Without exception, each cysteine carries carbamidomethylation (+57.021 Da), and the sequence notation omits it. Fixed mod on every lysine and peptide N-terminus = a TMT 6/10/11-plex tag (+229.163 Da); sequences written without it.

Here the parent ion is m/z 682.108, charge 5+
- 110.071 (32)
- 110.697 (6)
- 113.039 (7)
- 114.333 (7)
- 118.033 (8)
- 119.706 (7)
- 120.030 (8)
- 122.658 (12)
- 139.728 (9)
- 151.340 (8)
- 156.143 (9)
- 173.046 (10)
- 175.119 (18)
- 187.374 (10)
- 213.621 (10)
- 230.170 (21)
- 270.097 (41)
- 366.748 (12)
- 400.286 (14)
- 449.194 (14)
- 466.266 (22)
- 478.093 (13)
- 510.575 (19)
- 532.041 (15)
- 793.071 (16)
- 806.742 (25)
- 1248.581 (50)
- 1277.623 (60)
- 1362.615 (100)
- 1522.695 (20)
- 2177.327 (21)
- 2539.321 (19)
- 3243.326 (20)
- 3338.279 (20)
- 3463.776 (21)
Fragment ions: y1 (175.119) | y3 (449.194) | y8 (1248.581) | b5(2+) (466.266) | b8 (1277.623) | b10(3+) (510.575) | immonium H (110.071) | tag ion (230.170)
Putative IDs: {"DGKGDACDHDDDNDGIPDDKDNCR": "probable"}
Modifications: only the fixed ones | Bond coverage: 6 of 23 | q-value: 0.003 | Measured neutral mass: 3405.504 Da

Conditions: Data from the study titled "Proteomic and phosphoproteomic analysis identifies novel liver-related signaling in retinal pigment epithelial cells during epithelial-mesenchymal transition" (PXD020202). The sample was sourced from Homo sapiens. Sample conditions: strain: hiPSC-derived retinal pigment epithelium (from IMR-90 fibroblast iPSCs); material: cells. Cleavage enzyme: trypsin. MS/MS acquired on Q Exactive. Note that fragments of known charge are reported as if singly charged.